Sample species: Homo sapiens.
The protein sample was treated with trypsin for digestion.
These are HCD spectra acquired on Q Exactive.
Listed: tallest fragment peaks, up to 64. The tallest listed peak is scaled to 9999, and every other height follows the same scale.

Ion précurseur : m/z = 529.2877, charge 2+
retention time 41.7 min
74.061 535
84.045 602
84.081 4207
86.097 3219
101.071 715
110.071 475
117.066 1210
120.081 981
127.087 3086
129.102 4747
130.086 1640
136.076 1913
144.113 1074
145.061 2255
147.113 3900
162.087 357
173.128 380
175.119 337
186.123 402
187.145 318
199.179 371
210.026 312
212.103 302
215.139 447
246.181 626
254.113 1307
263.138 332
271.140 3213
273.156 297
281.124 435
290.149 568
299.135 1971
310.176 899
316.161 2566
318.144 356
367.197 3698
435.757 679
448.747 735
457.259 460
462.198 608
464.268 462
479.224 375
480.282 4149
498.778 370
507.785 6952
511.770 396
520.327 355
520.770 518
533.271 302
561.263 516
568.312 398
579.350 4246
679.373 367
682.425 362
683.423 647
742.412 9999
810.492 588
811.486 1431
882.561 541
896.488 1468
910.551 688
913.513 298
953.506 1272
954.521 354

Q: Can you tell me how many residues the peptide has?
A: A total of 9 residues.

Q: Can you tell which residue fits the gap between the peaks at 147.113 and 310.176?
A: They sit 163.063 apart, and that matches tyrosine (Y) (residue mass 163.063).

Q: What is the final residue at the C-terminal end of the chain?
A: K = lysine.

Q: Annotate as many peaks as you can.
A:
147.113,y1 +K
310.176,y2 +Y
367.197,y3 +G
480.282,y4 +L
579.350,y5 +V
742.412,y6 +Y
913.513,y7 +K(+43.01)
457.259,y7^2+
145.061,b2 +SG
316.161,b3 +K(+43.01)
479.224,b4 +Y
129.102,y1-18
130.086,y1-17
896.488,y7-17
448.747,y7-17^2+
953.506,y8-17
299.135,b3-17
462.198,b4-17
561.263,b5-17
117.066,a2
520.770,precursor-17^2+
263.138,YV internal
84.081,imm K-17
86.097,imm L/I
136.076,imm Y

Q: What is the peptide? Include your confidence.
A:
1) SGK(+43.01)YVLGYK (0.90)

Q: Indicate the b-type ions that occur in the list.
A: b2, b3 and b4.

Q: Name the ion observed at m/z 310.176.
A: At m/z 310.176: y2, corresponding to the last 2 residues (YK), charge 1+.

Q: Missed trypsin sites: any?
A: None.

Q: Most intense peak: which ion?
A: m/z 742.412 is y6: the last 6 residues (YVLGYK), charge 1+.